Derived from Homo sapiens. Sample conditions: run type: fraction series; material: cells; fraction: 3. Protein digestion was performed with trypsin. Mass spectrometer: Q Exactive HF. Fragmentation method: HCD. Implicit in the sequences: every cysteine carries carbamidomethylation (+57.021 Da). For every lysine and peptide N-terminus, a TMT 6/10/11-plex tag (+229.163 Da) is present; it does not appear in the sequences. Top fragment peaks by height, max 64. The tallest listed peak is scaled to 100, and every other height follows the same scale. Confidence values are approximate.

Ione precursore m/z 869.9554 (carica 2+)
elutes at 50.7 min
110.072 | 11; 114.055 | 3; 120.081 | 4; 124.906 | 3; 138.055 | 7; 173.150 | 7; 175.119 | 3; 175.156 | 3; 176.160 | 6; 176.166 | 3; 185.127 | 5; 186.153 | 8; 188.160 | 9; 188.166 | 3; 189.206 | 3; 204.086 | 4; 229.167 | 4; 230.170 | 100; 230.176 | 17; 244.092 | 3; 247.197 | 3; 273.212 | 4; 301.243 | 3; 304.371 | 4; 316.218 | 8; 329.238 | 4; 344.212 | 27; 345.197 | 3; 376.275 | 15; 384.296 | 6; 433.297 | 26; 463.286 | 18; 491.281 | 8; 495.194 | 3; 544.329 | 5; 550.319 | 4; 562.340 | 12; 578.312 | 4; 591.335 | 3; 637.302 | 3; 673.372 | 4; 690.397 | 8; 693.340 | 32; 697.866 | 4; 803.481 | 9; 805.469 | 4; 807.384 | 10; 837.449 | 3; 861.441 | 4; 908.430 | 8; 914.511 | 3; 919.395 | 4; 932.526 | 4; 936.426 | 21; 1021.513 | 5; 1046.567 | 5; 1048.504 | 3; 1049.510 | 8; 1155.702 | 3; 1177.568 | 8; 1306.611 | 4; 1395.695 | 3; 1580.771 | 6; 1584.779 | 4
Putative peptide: NFSDNQ(+0.98)LQEGK, probability 99%
PTMs: deamidation on Q6 | Elemental formula: C69[13C]8H121N17[15N]2O26 | Calculated mass: 1737.8939 Da | Precursor error: +1.3 ppm | Explained intensity: 70% | Protein match: Transgelin-2 (TAGLN2, P37802) | Neutral mass: 1737.896 Da
Fragment assignments: imm F (120.081), cleaved tag (230.170), internal NQ(+0.98) (244.092), a(1)+ (316.218), b(1)+ (344.212), y(1)+ (376.275), y(2)+ (433.297), a(2)+ (463.286), b(2)+ (491.281), y(3)-H2O+ (544.329), a(3)+ (550.319), y(3)+ (562.340), b(3)+ (578.312), y(4)-NH3+ (673.372), y(4)+ (690.397), b(4)+ (693.340), y(5)+ (803.481), b(5)+ (807.384), precursor-NH3++ (861.441), a(6)+ (908.430), y(6)-H2O+ (914.511), b(6)-NH3+ (919.395), y(6)+ (932.526), b(6)+ (936.426), a(7)+ (1021.513), y(7)+ (1046.567), b(7)+ (1049.510), b(8)+ (1177.568), b(9)+ (1306.611), y(10)+ (1395.695)